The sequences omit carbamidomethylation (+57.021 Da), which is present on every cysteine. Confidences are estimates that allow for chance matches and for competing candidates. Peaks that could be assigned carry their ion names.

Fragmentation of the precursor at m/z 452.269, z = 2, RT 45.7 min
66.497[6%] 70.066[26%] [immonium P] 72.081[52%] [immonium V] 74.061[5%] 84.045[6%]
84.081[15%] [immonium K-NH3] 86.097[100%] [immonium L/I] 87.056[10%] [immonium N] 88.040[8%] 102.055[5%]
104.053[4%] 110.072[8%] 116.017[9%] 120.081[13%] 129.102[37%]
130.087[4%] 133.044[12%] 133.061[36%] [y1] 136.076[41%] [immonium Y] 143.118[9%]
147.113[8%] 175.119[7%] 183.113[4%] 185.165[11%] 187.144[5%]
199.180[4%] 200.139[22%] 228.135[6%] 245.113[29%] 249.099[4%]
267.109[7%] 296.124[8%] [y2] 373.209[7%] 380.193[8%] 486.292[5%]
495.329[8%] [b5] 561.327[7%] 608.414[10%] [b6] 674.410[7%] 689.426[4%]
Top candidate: KGPLVIYN
Confidence: long shot

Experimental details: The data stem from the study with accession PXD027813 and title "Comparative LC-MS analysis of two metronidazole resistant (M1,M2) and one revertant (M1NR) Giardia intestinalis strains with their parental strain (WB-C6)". Taxonomy: Giardia lamblia ATCC 50803. Sample details: material: trophozoite cells; medium: TYI-S-33; strain: WB-C6; genotype: parental, metronidazole sensitive. enzyme=trypsin. Fragmentation by HCD; spectra measured on Q Exactive Plus.